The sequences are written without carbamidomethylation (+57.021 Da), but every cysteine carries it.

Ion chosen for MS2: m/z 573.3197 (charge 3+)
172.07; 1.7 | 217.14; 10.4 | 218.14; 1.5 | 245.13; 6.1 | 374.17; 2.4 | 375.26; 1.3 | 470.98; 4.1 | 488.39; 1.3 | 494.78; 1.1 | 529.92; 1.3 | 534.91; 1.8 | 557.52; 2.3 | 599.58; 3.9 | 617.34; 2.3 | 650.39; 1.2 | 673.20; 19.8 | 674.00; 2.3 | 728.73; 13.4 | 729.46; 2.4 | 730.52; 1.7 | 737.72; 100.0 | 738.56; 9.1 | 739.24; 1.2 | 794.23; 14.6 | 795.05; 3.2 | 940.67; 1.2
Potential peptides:
  MIEFEKPIIEIVEK: 99%
Mods: none | Chemical formula: C80H132N16O23S | Theoretical neutral mass: 1716.9372 Da | Precursor mass error: +0.0 ppm | Explained intensity: 85% | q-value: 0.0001 | Neutral mass: 1716.937 Da
Peak identities:
  488.39 y4
  617.34 y5
  940.67 y8
  470.98 y8²⁺
  599.58 y10²⁺
  673.20 y11²⁺
  737.72 y12²⁺
  794.23 y13²⁺
  245.13 b2
  374.17 b3
  650.39 b5
  728.73 y12-H2O²⁺
  217.14 a2

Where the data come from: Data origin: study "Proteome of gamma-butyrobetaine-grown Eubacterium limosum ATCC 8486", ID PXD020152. The sample was taken from Eubacterium limosum. Cleaved with trypsin. Instrument of acquisition: Orbitrap Fusion. Low-resolution MS/MS; allow 0.5 m/z on fragment masses.